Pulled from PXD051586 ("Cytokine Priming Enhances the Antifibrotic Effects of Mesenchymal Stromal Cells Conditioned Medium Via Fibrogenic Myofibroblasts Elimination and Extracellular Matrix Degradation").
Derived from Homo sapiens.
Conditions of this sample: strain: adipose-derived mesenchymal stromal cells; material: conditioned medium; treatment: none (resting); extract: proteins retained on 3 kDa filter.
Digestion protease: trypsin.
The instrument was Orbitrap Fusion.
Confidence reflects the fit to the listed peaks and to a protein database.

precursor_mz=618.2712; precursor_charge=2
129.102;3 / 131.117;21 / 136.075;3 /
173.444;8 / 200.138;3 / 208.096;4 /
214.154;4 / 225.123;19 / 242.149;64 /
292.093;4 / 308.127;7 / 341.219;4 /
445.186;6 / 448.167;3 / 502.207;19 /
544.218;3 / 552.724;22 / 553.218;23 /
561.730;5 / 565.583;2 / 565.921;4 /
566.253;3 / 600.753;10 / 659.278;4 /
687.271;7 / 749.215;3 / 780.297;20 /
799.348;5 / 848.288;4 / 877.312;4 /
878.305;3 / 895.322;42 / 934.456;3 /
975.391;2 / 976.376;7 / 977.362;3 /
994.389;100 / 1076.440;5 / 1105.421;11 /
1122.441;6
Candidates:
- IQVDYDGHC(+58.01)K 99%
Modified residues: carboxymethylation on C9 | Molecular formula: C52H78N14O19S | Calculated monoisotopic mass: 1234.5288 Da | Error: -0.8 ppm | Cleavages seen: 7 of 9 | Organism: Homo sapiens | Stretches of unproven order: Y5-D6, C9-K10
Ion assignments:
129.102,y1-H2O
136.075,immonium Y
214.154,a2
225.123,b2-NH3
242.149,b2
308.127,y2
341.219,b3
445.186,y3
448.167,y7^2
502.207,y4
552.724,y9-H2O^2
553.218,y9-NH3^2
561.730,y9^2
780.297,y6
877.312,y7-H2O
878.305,y7-NH3
895.322,y7
976.376,y8-H2O
977.362,y8-NH3
994.389,y8
1105.421,y9-NH3
1122.441,y9